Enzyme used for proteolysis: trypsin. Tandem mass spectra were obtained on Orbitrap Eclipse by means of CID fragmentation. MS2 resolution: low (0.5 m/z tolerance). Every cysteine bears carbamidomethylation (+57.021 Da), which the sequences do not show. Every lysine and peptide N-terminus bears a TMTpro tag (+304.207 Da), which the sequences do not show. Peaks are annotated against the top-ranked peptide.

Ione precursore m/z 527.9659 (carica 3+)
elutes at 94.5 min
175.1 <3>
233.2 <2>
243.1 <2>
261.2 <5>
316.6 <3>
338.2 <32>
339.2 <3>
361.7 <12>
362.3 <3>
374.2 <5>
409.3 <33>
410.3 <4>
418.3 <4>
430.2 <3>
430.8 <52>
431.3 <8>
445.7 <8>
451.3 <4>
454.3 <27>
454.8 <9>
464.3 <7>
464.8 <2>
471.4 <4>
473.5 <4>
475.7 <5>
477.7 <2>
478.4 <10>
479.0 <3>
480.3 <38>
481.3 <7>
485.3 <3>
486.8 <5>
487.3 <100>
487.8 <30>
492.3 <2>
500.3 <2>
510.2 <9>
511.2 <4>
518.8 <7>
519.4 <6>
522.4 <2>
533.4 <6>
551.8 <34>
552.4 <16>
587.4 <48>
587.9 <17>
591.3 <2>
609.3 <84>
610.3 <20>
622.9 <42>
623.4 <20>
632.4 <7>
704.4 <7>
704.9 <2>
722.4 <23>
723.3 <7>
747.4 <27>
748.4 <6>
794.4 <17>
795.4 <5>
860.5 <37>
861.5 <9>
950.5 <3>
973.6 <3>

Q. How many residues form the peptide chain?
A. 11 residues long.

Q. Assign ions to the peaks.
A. y1 (175.1) | y2 (338.2) | y3 (409.3) | y4 (480.3) | y5 (609.3) | y6 (722.4) | y6^2 (361.7) | y7^2 (418.3) | y8 (950.5) | y8^2 (475.7) | b2 (533.4) | b3 (632.4) | b4 (747.4) | b5 (860.5) | b5^2 (430.8) | b6 (973.6) | b6^2 (487.3) | b7^2 (551.8) | b8^2 (587.4) | b9^2 (622.9) | y5-18 (591.3) | b6-18^2 (478.4) | y3+i (410.3) | y4+i (481.3) | y5+i (610.3) | y6+i (723.3) | b4+i (748.4) | b5+i (861.5)

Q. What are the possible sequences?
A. EVVDLIEAAYR (99%)

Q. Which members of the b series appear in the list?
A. b2, b3, b4, b5, b6, b7, b8 and b9.

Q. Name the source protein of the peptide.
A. Ornithine cyclodeaminase (KY5_3448c, A0A291QAB3), residues 28 to 38.